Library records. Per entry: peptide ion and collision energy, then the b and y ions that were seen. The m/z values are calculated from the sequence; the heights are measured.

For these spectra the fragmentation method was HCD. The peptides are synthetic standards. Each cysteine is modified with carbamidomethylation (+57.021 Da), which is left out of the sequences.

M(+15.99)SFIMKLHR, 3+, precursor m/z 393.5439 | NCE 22
156.593(0.032) y_2(2+)
175.119(0.269) y_1
213.135(0.161) y_3(2+)
235.075(0.151) b_2
277.182(0.129) y_4(2+)
312.178(0.269) y_2
342.702(0.591) y_5(2+)
382.143(0.075) b_3
399.244(0.774) y_6(2+)
425.262(0.387) y_3
472.779(0.828) y_7(2+)
495.227(0.065) b_4
516.295(1.000) y_8(2+)
553.357(0.226) y_4
626.268(0.021) b_5
684.397(0.194) y_5
797.481(0.032) y_6

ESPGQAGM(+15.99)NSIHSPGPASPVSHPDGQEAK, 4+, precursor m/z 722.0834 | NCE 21
217.082(0.118) b_2
218.150(0.118) y_2
525.258(0.059) y_16(3+)
599.955(0.059) y_18(3+)
666.661(0.059) y_20(3+)
704.675(0.059) y_21(3+)
710.347(0.059) y_14(2+)
744.352(0.059) y_7
772.694(0.882) y_23(3+)
787.384(0.294) y_16(2+)
796.373(1.000) y_24(3+)
839.059(0.059) y_25(3+)
858.066(0.118) y_26(3+)
890.417(0.412) y_27(3+)

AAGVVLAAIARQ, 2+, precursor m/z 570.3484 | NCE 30
143.081(0.100) b_2
147.076(0.220) y_1
200.103(0.320) b_3
299.171(0.560) b_4
303.178(0.090) y_2
374.215(0.180) y_3
398.240(0.240) b_5
421.266(0.020) y_8(2+)
487.299(0.220) y_4
511.324(0.110) b_6
558.336(0.460) y_5
582.361(0.070) b_7
629.373(0.860) y_6
653.398(0.050) b_8
742.457(1.000) y_7
841.525(0.930) y_8
940.594(0.030) y_9
993.620(0.050) b_11
997.615(0.110) y_10

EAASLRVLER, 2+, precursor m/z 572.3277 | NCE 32
175.119(1.000) y_1
201.087(0.210) b_2
272.124(0.050) b_3
304.162(0.070) y_2
336.711(0.030) y_5(2+)
359.156(0.030) b_4
417.246(0.110) y_3
436.769(0.040) y_7(2+)
472.288(0.040) y_8(2+)
507.806(0.610) y_9(2+)
516.314(0.230) y_4
628.341(0.070) b_6
840.494(0.120) b_8
969.536(0.530) b_9

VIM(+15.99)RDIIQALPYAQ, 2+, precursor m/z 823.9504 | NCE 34
147.076(0.180) y_1
213.160(0.030) b_2
218.114(0.290) y_2
381.177(0.100) y_3
429.249(0.040) b_7(2+)
478.230(0.800) y_4
493.279(0.250) b_8(2+)
516.296(0.020) b_4
528.797(0.360) b_9(2+)
585.339(0.020) b_10(2+)
591.314(0.070) y_5
631.323(0.060) b_5
744.407(0.130) b_6
774.416(0.010) y_13(2+)
790.409(0.010) y_7
857.491(0.220) b_7
985.550(0.130) b_8
1056.587(0.490) b_9
1169.671(1.000) b_10
1429.787(0.030) b_12
1500.824(0.020) b_13

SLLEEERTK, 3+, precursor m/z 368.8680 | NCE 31
147.113(0.210) y_1
201.123(0.250) b_2
248.160(0.080) y_2
331.677(0.040) y_5(2+)
396.198(0.100) y_6(2+)
404.262(0.150) y_3
452.740(0.190) y_7(2+)
533.304(0.370) y_4
662.347(1.000) y_5
791.389(0.900) y_6

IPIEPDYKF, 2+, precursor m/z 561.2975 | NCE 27
166.086(0.050) y_1
211.144(0.160) b_2
294.181(0.050) y_2
324.228(0.030) b_3
453.271(0.100) b_4
457.245(0.170) y_3
478.758(0.020) b_8(2+)
504.755(1.000) y_8(2+)
665.350(0.140) b_6
669.324(0.210) y_5
798.367(0.120) y_6
828.414(0.100) b_7
911.451(0.140) y_7
956.509(0.020) b_8
1008.504(0.120) y_8

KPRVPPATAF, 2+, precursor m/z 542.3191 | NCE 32
166.086(1.000) y_1
226.155(0.050) b_2
237.123(0.690) y_2
289.692(0.080) b_5(2+)
338.171(0.080) y_3
338.219(0.130) b_6(2+)
373.737(0.270) b_7(2+)
382.256(0.040) b_3
424.261(0.950) b_8(2+)
459.780(0.800) b_9(2+)
481.325(0.210) b_4
506.261(0.070) y_5
578.377(0.100) b_5
603.314(0.170) y_6
746.467(0.680) b_7
847.515(0.370) b_8
858.483(0.050) y_8
918.552(0.410) b_9
955.536(0.340) y_9

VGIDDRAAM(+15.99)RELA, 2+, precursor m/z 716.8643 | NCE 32
203.139(0.067) y_2
467.250(0.600) y_8(2+)
488.283(0.067) y_4
524.764(1.000) y_9(2+)
551.277(0.133) b_10(2+)
615.798(0.200) b_11(2+)
656.336(0.067) b_6
672.340(0.133) b_12(2+)
777.392(0.067) y_7